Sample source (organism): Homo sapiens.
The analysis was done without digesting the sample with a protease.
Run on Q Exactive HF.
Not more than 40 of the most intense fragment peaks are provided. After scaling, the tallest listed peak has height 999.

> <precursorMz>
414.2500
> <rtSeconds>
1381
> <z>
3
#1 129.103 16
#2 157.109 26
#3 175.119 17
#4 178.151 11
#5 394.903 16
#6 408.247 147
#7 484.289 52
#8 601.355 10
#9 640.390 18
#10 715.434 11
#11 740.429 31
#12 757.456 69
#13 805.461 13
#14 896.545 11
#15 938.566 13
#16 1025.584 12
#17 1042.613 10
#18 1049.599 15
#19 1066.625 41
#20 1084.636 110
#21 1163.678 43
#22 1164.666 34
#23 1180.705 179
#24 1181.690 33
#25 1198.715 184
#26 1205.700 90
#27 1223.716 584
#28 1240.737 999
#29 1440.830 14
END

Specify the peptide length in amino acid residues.
A total of 10 residues.

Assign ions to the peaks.
175.119 y1 +R, 601.355 y5, 757.456 y6 +R, 1084.636 y9 +VLD, 484.289 b4, 640.390 b5 +R, 938.566 b8 +AAR, 1066.625 b9 +Q, 157.109 y1-H2O, 740.429 y6-NH3, 1049.599 b9-NH3, 408.247 precursor-H2O+++, 1240.737 precursor

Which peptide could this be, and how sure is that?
{"RVLDRAARQR": "99%"}

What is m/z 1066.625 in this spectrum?
The peak at m/z 1066.625 is the ion b9, which here means the first 9 residues (RVLDRAARQ), charge 1+.

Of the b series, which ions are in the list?
b4, b5, b8 and b9.